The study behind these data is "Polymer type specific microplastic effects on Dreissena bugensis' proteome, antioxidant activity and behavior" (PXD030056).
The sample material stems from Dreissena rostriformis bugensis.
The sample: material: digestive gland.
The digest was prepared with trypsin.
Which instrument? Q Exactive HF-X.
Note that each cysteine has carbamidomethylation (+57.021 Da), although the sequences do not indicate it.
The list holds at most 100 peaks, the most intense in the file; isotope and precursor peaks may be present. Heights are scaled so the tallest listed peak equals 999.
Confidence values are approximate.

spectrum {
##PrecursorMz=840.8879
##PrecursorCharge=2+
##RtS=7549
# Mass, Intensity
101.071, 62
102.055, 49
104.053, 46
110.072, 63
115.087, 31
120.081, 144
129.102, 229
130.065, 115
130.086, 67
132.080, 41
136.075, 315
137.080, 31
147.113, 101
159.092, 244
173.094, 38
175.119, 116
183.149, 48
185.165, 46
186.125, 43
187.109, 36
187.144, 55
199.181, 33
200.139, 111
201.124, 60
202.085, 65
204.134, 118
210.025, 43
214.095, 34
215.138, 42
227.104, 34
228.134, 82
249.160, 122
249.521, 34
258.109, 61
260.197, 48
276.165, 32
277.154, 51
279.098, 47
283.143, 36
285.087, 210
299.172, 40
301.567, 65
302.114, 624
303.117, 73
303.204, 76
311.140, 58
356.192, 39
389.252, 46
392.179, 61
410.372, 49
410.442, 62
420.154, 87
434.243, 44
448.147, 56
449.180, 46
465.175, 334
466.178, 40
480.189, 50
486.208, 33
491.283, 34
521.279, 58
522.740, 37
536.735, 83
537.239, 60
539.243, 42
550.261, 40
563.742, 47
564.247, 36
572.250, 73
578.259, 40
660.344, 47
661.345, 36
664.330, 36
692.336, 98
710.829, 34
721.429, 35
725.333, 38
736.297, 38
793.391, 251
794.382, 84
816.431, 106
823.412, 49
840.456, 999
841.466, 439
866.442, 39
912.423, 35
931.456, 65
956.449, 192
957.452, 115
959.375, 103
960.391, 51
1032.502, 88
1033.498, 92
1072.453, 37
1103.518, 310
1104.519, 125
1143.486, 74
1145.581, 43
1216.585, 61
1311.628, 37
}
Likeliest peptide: WDYIFYTGNSMVGK
Est. probability: 0.99
Could also be: none
Chemical formula: C79H109N17O22S
Precursor mass error: -2.5 ppm
Share of listed intensity explained: 46%
Cleavages seen: 11 of 13
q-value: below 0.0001
Measured neutral mass: 1679.761 Da
Order not fixed by the main ion series: W1-D2, G8-N9
Labelled peaks: 302.114 -> b2+, 465.175 -> b3+, 136.075 -> imm(Y), 1103.518 -> y10+, 793.391 -> y8+, 159.092 -> imm(W), 129.102 -> y1-H2O+, 956.449 -> y9+, 120.081 -> imm(F), 1104.519 -> y10+ 13C, 249.160 -> YI-CO internal, 204.134 -> y2+, 957.452 -> y9+ 13C, 147.113 -> y1+, 692.336 -> y7+, 303.204 -> y3+, 1143.486 -> b9-NH3+, 303.117 -> b2+ 13C, 130.086 -> y1-NH3+, 392.179 -> DYI internal, 1216.585 -> y11+, 311.140 -> FY internal, 521.279 -> y5+, 277.154 -> YI internal, 279.098 -> DY internal, 104.053 -> imm(M), 434.243 -> y4+, 186.125 -> y2-H2O+, 578.259 -> b4+, 466.178 -> b3+ 13C, 725.333 -> b5+, 283.143 -> FY-CO internal, 187.109 -> y2-NH3+, 137.080 -> imm(Y) 13C